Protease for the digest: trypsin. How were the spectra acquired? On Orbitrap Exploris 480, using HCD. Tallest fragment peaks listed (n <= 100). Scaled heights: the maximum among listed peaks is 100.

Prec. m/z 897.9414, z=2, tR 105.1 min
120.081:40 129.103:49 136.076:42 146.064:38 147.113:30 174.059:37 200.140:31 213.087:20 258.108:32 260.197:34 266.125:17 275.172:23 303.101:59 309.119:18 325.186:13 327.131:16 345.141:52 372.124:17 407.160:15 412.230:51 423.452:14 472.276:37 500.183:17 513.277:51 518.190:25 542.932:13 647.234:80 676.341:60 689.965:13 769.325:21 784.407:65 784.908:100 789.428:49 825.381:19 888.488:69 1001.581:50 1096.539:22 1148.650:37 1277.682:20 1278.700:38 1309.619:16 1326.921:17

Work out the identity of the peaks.
147.113,y1
275.172,y2
412.230,y3
513.277,y4
676.341,y5
789.428,y6
888.488,y7
1001.581,y8
1148.650,y9
1277.682,y10
174.059,b1
303.101,b2
518.190,b4
647.234,b5
129.103,y1-H2O
372.124,b3-H2O
500.183,b4-H2O
146.064,a1
258.108,internal-QE
266.125,internal-HQ
327.131,internal-ESQ-H2O
345.141,internal-ESQ
120.081,Imm-F
136.076,Imm-Y

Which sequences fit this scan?
(+42.01)-MESQEFIVLYTHQK
Estimated probability: 0.99